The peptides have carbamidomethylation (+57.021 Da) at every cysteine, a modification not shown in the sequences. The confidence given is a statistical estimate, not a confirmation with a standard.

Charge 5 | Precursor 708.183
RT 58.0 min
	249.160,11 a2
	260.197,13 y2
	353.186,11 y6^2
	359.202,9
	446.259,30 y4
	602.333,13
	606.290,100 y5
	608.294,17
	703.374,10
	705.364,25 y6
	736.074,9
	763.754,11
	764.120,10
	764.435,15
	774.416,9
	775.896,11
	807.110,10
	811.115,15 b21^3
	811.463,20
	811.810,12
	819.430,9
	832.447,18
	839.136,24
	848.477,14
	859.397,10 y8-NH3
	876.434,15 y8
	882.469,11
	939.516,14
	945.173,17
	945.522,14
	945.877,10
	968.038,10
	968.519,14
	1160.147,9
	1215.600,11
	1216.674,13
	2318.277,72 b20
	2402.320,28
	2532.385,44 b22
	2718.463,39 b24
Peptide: YLNEIKPPVIHYDLKPGNILLTEGNVCGEIK
Match probability: 90%
Alternatives: none
Elemental formula: C161H258N40O47S
Calculated monoisotopic mass: 3535.8749 Da
Intensity explained: 51%
Bond coverage: 9 of 30
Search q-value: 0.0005
Observed mass: 3535.879 Da

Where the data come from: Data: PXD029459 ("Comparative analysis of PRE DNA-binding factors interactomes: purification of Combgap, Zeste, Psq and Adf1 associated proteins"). The sample material stems from Drosophila melanogaster. Affinity purification coupled to mass spectrometry was used to identify proteins associated with four Polycomb Response Element DNA-binding factors (Combgap, Psq, Zeste and Adf1) in Drosophila. Nuclear extracts from S2 cells were immunoprecipitated with polyclonal antibodies against each factor or with non-immune rabbit IgG as a control, each in triplicate. Experimental condition: strain: S2 cells; material: nuclear extract; extract: immunoprecipitation eluate. The peptides come from proteins digested with trypsin. These spectra were measured on Orbitrap Fusion Lumos.